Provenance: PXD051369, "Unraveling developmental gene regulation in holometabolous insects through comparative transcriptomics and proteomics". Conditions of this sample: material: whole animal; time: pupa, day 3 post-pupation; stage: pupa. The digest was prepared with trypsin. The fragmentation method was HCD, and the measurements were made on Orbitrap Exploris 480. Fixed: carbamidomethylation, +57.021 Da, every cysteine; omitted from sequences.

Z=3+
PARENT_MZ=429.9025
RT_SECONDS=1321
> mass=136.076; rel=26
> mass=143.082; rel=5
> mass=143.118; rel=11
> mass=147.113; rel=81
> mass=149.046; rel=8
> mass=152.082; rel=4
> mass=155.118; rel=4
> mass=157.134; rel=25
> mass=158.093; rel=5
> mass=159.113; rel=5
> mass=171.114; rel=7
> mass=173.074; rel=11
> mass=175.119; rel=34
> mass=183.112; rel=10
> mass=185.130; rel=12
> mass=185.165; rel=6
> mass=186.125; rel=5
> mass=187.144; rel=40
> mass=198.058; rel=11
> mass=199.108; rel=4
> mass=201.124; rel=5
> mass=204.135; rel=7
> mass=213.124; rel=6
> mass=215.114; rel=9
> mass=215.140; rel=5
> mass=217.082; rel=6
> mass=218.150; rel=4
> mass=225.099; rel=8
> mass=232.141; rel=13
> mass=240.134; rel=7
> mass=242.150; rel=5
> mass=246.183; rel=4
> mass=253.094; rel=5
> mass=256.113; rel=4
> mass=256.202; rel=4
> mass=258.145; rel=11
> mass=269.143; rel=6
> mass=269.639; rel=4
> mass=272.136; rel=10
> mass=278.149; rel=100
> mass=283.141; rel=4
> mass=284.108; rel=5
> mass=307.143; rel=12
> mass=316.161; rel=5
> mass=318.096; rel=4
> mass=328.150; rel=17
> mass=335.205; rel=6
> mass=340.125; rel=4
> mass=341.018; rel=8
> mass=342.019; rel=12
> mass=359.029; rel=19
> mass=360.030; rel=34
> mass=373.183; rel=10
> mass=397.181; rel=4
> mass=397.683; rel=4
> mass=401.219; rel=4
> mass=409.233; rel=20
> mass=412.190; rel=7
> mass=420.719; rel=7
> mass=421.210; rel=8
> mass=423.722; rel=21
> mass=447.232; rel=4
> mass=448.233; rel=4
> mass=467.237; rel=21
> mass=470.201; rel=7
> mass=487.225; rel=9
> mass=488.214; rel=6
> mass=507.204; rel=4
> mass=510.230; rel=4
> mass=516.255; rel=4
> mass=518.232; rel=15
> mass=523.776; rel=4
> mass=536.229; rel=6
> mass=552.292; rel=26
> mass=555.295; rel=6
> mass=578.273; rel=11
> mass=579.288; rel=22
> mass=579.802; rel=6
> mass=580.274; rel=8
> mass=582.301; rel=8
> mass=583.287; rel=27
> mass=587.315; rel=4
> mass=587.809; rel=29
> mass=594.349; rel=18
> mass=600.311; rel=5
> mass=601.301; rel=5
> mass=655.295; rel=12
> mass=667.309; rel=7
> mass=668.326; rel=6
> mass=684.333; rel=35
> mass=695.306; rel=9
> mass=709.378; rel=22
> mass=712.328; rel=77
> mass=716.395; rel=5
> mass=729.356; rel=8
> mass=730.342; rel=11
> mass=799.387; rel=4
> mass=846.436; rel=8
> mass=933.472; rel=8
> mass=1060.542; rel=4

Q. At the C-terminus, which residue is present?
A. R = arginine.

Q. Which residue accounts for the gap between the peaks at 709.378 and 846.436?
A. The observed gap, 137.058, agrees with the residue mass of histidine (H), 137.059.

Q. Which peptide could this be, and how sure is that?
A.
  LAGLSHDGKPHR (99%)

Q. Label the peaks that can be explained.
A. 157.134 = a2; 158.093 = y1-NH3; 175.119 = y1; 185.130 = b2; 240.134 = int. GLS-H2O; 242.150 = b3; 258.145 = int. GLS; 340.125 = int. SHD; 409.233 = y3; 423.722 = y7++; 467.237 = y8++; 523.776 = y9++; 552.292 = y10++; 587.809 = y11++; 594.349 = y5; 709.378 = y6; 846.436 = y7; 933.472 = y8

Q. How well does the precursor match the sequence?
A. The calculated m/z is 429.9021, so the error is +1.0 ppm.

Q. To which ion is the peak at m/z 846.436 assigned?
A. m/z 846.436: y7, the last 7 residues (HDGKPHR), charge 1+.